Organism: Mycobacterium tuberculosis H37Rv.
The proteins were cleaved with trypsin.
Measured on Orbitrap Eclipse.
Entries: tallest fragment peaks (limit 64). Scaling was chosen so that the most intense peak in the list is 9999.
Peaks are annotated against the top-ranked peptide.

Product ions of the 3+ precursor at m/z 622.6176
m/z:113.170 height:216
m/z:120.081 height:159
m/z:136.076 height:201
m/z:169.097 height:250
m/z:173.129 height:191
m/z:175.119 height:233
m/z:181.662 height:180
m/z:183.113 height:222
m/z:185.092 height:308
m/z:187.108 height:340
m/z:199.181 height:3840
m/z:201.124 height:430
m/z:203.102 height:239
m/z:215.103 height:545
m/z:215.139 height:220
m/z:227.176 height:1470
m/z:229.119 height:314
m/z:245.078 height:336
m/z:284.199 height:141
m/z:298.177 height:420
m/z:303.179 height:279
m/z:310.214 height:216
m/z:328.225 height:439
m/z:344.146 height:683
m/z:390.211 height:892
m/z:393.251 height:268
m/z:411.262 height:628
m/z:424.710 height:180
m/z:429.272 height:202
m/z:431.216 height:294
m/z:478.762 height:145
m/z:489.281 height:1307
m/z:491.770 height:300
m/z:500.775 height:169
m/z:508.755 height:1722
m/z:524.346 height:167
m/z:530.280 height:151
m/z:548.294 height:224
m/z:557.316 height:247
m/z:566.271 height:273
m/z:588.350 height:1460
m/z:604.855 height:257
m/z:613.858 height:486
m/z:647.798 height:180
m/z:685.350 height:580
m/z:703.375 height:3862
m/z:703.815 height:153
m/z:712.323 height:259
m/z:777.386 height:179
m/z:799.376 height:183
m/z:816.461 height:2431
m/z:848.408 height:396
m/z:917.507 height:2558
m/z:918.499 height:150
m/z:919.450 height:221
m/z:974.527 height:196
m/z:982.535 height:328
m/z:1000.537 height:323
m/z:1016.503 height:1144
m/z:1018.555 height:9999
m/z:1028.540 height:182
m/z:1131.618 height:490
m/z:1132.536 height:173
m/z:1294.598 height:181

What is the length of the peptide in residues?
15 residues in total.

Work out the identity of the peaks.
175.119	y1
548.294	y4
685.350	y5
848.408	y6
424.710	y6²⁺
919.450	y7
1016.503	y8
508.755	y8²⁺
566.271	y9²⁺
1294.598	y10
647.798	y10²⁺
712.323	y11²⁺
215.103	b2
344.146	b3
530.280	y4-H2O
703.815	y11-NH3²⁺
187.108	a2
136.076	imm Y

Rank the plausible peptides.
VDEVEYDPAYHELMR
Confidence in the match: 99%
Close rivals: n/a
Likely interfering peptide: IITTLDVVSAGR (2+), giving b2 227.176, y3 303.179, b3 328.225, y4 390.211, b4 429.272, y5 489.281, y6 588.350, y7 703.375, y8 816.461, y9 917.507, y10 1018.555